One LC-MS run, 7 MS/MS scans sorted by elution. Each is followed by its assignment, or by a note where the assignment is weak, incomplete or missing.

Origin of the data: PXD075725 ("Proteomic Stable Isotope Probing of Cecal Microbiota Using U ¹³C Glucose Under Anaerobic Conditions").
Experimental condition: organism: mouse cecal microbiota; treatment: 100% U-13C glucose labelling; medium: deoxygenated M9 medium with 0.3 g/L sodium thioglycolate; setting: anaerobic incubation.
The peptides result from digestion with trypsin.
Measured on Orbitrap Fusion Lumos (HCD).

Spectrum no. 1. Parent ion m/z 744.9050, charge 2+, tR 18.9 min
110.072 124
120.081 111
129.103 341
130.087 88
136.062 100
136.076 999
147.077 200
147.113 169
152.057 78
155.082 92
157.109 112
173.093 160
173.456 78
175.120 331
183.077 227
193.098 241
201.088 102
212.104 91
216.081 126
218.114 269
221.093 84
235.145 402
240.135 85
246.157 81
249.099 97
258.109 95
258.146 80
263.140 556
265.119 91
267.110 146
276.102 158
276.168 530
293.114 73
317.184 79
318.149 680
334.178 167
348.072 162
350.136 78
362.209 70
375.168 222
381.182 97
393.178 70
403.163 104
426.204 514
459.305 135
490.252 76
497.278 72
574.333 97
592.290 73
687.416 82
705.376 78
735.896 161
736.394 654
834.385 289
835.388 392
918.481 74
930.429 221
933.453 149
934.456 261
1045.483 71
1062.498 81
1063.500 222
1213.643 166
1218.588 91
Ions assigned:
175.120	y1 +R
276.168	y2 +T
1213.643	b10
157.109	y1-H2O
735.896	precursor-H2O++
736.394	precursor-NH3++
Candidate: RKELEEIVSETR
ID confidence: 60%
Runners-up: other 40%

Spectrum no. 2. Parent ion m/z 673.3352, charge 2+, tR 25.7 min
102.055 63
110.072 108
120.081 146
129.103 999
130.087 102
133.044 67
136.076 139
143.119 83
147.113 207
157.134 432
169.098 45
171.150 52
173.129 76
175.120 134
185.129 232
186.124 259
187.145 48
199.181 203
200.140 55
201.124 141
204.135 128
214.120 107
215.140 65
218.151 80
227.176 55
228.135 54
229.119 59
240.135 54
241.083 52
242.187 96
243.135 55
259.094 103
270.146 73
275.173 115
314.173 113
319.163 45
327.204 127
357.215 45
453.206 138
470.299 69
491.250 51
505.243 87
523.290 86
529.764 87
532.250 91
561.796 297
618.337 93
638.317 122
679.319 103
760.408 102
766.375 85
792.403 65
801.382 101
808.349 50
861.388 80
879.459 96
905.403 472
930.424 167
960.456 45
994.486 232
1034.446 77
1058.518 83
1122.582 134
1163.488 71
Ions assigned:
147.113	y1 +K
204.135	y2 +G
275.173	y3 +A
491.250	y5 +SE
638.317	y6 +F
801.382	y7 +Y
930.424	y8 +E
1058.518	y9 +K
529.764	y9++
129.103	y1-H2O
130.087	y1-NH3
186.124	y2-H2O
270.146	b3-H2O
102.055	E immonium
120.081	F immonium
136.076	Y immonium
Candidate: SSIKEYFSEAGK
ID confidence: 99%
Runners-up: none
Likely also present: ALEDPTSEWGDK/2 at m/z 674.31, with b2 185.129, b3 314.173, y3 319.163, y4 505.243, y9 1034.446, y10 1163.488

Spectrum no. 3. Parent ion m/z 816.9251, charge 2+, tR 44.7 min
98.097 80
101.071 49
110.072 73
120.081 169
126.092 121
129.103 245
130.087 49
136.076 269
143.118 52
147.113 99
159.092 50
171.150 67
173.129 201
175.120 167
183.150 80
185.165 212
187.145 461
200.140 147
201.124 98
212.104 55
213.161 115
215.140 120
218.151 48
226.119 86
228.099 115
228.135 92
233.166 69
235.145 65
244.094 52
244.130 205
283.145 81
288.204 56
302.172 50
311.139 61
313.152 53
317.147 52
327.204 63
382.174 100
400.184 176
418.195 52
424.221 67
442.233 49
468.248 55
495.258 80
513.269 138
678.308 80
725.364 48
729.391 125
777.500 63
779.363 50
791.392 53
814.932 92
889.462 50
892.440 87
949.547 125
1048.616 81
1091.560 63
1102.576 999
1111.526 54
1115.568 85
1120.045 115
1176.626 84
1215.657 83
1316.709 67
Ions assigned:
175.120	y1 +R
678.308	y6
791.392	y7 +I
892.440	y8 +T
1102.576	y10 +PL
1215.657	y11 +L
1316.709	y12 +T
317.147	b4
418.195	b5 +T
228.099	b3-H2O
400.184	b5-H2O
513.269	b6-H2O
226.119	int AAT-H2O
244.130	int AAT
302.172	int TIS
Candidate: SSAATLPLTISSAEER
ID confidence: 90%
Runners-up: none

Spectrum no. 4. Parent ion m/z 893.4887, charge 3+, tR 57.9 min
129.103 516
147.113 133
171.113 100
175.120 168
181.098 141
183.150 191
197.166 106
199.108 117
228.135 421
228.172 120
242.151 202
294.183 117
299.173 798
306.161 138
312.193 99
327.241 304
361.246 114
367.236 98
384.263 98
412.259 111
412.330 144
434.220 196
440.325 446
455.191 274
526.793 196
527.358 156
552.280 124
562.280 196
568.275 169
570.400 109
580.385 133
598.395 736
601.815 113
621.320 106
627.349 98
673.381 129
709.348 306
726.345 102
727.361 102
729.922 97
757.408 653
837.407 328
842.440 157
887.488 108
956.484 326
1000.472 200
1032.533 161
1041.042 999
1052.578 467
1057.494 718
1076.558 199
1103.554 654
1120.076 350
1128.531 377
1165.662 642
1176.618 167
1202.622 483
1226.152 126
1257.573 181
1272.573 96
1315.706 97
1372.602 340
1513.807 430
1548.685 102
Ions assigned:
147.113	y1 +K
361.246	y3 +TL
627.349	y5 +HE
842.440	y7 +TN
956.484	y8 +N
1103.554	y9 +F
552.280	y9++
1202.622	y10 +V
601.815	y10++
1315.706	y11 +I
1513.807	y13 +PT
757.408	y13++
1041.042	y19++
1076.558	y20++ +A
1120.076	y21++ +S
1176.618	y22++ +I
1226.152	y23++ +V
228.172	b2 +KV
327.241	b3 +V
440.325	b4 +I
527.358	b5 +S
598.395	b6 +A
412.259	b9++ +PAG
1052.578	b11 +ND
526.793	b11++
1165.662	b12 +L
129.103	y1-H2O
1032.533	y19-NH3++
580.385	b6-H2O
673.381	b14-H2O++
729.922	b15-H2O++
412.330	a4
570.400	a6
887.488	precursor-H2O+++
171.113	int PT-CO
181.098	int PT-H2O
199.108	int PT
294.183	int LPT-H2O
312.193	int LPT
455.191	int PAGND
568.275	int PAGNDL
Candidate: KVVISAPAGNDLPTIVFNTNHETLK
ID confidence: 99%
Runners-up: none
Likely also present: LNALDEAGYQFQQMR/2 at m/z 892.43, with y1 175.120, b2 228.135, b3 299.173, y2 306.161, y3 434.220, y4 562.280, y5 709.348, b7 727.361, y6 837.407, y7 1000.472, y8 1057.494, y9 1128.531, y10 1257.573, y11 1372.602

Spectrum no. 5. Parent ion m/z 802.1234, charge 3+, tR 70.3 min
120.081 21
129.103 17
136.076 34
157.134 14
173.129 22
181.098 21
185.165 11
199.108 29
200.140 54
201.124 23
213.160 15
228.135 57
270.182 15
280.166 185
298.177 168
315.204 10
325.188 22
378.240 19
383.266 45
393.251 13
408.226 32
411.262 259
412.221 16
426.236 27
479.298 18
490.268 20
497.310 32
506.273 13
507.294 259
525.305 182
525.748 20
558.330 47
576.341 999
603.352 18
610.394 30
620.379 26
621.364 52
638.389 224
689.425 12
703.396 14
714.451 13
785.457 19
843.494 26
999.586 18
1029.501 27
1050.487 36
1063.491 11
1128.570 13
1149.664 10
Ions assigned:
714.451	y7
843.494	y8 +E
999.586	y10 +GV
1149.664	b10
703.396	b13++ +ANA
129.103	y1-H2O
157.134	a2
Candidate: AIEEPLRQIVANAGVEGAVIVQK
ID confidence: 60%
Runners-up: other 40%

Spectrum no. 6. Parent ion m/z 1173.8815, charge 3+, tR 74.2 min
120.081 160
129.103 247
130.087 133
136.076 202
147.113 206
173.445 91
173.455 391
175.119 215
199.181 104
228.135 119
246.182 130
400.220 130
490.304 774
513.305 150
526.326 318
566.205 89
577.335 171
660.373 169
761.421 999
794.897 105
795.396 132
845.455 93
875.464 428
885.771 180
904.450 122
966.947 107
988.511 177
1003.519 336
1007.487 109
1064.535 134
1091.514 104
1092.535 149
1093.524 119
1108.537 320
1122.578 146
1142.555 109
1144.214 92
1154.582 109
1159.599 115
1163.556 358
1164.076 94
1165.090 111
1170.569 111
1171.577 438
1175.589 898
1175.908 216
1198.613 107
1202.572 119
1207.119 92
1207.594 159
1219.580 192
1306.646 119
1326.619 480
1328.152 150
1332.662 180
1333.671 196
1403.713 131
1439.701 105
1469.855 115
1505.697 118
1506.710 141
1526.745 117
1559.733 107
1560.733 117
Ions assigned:
147.113	y1 +K
246.182	y2 +V
490.304	y4 +PF
577.335	y5 +S
761.421	y7 +PS
875.464	y8 +N
1003.519	y10 +GA
1163.556	y11 +C(+57.02)
1326.619	y12 +Y
1439.701	y13 +I
1526.745	y14 +S
400.220	b4
513.305	b5 +L
660.373	b6 +F
845.455	b8 +GQ
1091.514	b10 +DM
1219.580	b11 +Q
1332.662	b12 +I
1403.713	b13 +A
129.103	y1-H2O
130.087	y1-NH3
120.081	F immonium
136.076	Y immonium
1333.671	b12 isotope
Candidate: LASQLFGQDMQIANATGC(+57.02)SSIYC(+57.02)GANPSSPFVK
ID confidence: 99%
Runners-up: none

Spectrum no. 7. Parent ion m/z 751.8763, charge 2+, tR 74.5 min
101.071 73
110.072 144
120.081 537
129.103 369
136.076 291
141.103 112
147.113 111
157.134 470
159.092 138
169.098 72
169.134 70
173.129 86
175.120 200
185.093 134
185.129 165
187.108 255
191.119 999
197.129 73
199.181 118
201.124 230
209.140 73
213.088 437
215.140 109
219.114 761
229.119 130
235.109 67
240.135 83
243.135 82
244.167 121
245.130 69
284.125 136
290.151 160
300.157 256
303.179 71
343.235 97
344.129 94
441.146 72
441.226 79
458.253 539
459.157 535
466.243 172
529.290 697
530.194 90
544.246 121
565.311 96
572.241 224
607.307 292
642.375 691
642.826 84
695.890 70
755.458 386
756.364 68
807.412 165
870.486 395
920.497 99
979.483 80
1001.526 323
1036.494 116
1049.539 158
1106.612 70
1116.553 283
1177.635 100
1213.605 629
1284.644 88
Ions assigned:
175.120	y1 +R
458.253	y3 +PW
529.290	y4 +A
642.375	y5 +I
755.458	y6 +I
870.486	y7 +D
1001.526	y8 +M
1116.553	y9 +D
1213.605	y10 +P
607.307	y10++
1284.644	y11 +A
642.826	y11++
219.114	b2 +AF
290.151	b3 +A
441.226	y3-NH3
191.119	a2
141.103	int AP-CO
157.134	int IA-CO
169.098	int AP
185.093	int PD-CO
185.129	int IA
201.124	int DI-CO
213.088	int PD
229.119	int DI
284.125	int APD
344.129	int PDM
459.157	int PDMD
572.241	int PDMDI
120.081	F immonium
159.092	W immonium
Candidate: AFAPDMDIIAPWR
ID confidence: 99%
Runners-up: none